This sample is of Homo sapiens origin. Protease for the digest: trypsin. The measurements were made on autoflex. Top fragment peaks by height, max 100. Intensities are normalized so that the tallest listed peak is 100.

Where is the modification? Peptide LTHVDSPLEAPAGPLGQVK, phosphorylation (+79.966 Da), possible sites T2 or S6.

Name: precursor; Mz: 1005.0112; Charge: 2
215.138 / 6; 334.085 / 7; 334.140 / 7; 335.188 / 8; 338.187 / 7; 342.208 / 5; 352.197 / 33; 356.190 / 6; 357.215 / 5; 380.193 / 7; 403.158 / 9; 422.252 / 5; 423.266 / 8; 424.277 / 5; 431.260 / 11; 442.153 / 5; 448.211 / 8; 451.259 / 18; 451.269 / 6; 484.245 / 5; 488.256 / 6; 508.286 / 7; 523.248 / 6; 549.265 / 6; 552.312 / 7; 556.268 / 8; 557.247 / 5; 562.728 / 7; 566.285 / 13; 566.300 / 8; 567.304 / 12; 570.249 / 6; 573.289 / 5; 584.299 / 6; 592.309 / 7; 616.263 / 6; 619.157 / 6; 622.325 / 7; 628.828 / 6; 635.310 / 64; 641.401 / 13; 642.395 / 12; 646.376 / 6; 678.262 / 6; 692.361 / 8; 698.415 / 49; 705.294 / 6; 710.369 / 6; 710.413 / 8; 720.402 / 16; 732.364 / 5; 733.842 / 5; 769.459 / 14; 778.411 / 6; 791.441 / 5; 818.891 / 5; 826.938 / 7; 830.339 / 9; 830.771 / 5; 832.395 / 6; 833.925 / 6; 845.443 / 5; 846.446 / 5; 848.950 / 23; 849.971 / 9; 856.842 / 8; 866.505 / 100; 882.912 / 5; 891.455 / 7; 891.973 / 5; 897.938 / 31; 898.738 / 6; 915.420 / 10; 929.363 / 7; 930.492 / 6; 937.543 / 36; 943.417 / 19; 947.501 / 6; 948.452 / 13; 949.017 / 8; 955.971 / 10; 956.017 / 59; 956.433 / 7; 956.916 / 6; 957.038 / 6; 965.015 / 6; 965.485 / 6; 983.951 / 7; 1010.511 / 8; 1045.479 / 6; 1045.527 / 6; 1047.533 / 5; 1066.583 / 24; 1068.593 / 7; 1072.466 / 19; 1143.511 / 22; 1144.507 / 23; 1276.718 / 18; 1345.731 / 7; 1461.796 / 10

The fragment evidence, b3 at 352.197, b5 at 566.285 and y17 2+ at 897.938, agrees with S6 but not with T2. The modification is placed on S6, which gives LTHVDS[+79.9663]PLEAPAGPLGQVK.

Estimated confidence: 0.99
Interpreted peaks: 431.260 [y4] | 641.401 [y6] | 698.415 [y7] | 769.459 [y8] | 866.505 [y9] | 937.543 [y10] | 1066.583 [y11] | 1276.718 [y13] | 897.938 [y17 2+] | 948.452 [y18 2+] | 215.138 [b2] | 352.197 [b3] | 451.269 [b4] | 566.285 [b5] | 830.339 [b7] | 943.417 [b8] | 1072.466 [b9] | 1143.511 [b10] | 357.215 [y3-NH3] | 1345.731 [y14-H3PO4] | 848.950 [y17-H3PO4 2+] | 635.310 [b6-H3PO4] | 732.364 [b7-H3PO4] | 845.443 [b8-H3PO4] | 1045.527 [b10-H3PO4] | 423.266 [a4] | 956.017 [p-H3PO4 2+] | 846.446 [b8-H3PO4 M+1] | 1144.507 [b10 M+1]